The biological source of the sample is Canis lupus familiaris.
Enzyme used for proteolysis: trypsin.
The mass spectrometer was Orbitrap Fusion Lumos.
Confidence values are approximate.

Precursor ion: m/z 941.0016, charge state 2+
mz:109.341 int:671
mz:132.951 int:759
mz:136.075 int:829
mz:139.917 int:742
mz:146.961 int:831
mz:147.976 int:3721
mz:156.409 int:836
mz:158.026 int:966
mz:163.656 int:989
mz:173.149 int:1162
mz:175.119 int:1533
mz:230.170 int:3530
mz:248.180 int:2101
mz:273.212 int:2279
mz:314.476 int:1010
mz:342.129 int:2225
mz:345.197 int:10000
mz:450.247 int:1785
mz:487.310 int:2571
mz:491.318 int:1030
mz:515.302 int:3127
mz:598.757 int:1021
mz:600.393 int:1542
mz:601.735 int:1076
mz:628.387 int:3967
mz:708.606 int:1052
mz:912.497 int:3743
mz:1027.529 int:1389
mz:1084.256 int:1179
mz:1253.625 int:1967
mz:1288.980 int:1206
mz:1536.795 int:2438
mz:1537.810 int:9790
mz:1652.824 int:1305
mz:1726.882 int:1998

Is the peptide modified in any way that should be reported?
Yes. Reportable: a TMT 6/10/11-plex tag on the N-terminus.

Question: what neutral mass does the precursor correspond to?
The calculation (m/z − 1.00728) × 2 returns 1879.989 Da.

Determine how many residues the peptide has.
The peptide has 15 residues.

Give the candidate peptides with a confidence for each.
{"(tmt)-DGLLPEDTYVVGFAR": "almost certain, 99%"}

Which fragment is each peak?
{"y1": 175.119, "y4": 450.247, "y8": 912.497, "y9": 1027.529, "y11": 1253.625, "y14": 1536.795, "b1": 345.197, "b3": 515.302, "b4": 628.387, "a3": 487.310, "a4": 600.393, "int(PED)": 342.129, "Y immonium": 136.075, "tag ion": 230.170}

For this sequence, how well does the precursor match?
+0.2 ppm, based on a calculated m/z of 941.0014.